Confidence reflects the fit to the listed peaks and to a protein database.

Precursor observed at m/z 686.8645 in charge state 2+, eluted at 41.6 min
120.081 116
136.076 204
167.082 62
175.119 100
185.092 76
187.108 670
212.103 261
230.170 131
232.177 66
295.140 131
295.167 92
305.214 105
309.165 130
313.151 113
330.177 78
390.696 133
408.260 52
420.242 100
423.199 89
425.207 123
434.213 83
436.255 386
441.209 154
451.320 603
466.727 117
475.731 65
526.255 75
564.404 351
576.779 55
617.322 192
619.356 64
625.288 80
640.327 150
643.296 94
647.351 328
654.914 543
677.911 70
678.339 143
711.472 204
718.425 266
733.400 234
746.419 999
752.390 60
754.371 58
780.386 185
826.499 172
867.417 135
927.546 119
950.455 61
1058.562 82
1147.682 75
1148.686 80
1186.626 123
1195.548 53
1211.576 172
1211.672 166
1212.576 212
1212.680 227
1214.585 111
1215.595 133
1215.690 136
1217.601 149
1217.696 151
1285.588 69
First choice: [+304.2071]-MPNVPNTQPA 95%
Modifications: a TMTpro tag on the N-terminus
Theoretical neutral mass: 1371.7141 Da
Error: +0.2 ppm
Share of listed intensity explained: 32%
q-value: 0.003
From protein: Secretory carrier-associated membrane protein 1 (Scamp1, Q8K021)
Protein positions: 53-62
Observed mass: 1371.714 Da
Cleavage: one end was not made by the enzyme
Identified fragments:
120.081 116 none
136.076 204 none
167.082 62 none
175.119 100 none
185.092 76 none
187.108 670 y2
212.103 261 none
230.170 131 none
232.177 66 none
295.140 131 int. PNT-H2O
295.167 92 none
305.214 105 tag ion
309.165 130 none
313.151 113 int. PNT
330.177 78 none
390.696 133 none
408.260 52 a1
420.242 100 none
423.199 89 none
425.207 123 none
434.213 83 none
436.255 386 b1
441.209 154 int. PNTQ
451.320 603 none
466.727 117 none
475.731 65 none
526.255 75 none
564.404 351 none
576.779 55 none
617.322 192 none
619.356 64 a3
625.288 80 none
640.327 150 none
643.296 94 none
647.351 328 b3
654.914 543 none
677.911 70 none
678.339 143 none
711.472 204 none
718.425 266 a4
733.400 234 none
746.419 999 b4
752.390 60 none
754.371 58 none
780.386 185 none
826.499 172 none
867.417 135 none
927.546 119 none
950.455 61 none
1058.562 82 b7
1147.682 75 none
1148.686 80 none
1186.626 123 b8
1195.548 53 none
1211.576 172 none
1211.672 166 none
1212.576 212 none
1212.680 227 none
1214.585 111 none
1215.595 133 none
1215.690 136 none
1217.601 149 none
1217.696 151 none
1285.588 69 none

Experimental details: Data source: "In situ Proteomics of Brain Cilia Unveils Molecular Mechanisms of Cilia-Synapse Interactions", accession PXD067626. The origin of the sample is Mus musculus. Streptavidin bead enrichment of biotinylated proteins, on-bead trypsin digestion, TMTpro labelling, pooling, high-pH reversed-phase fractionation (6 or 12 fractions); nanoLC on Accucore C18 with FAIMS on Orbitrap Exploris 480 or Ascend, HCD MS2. Sample details: extract: streptavidin-enriched biotinylated proteins; fraction: fraction 6. Proteins were digested with trypsin. Fragmentation technique: HCD.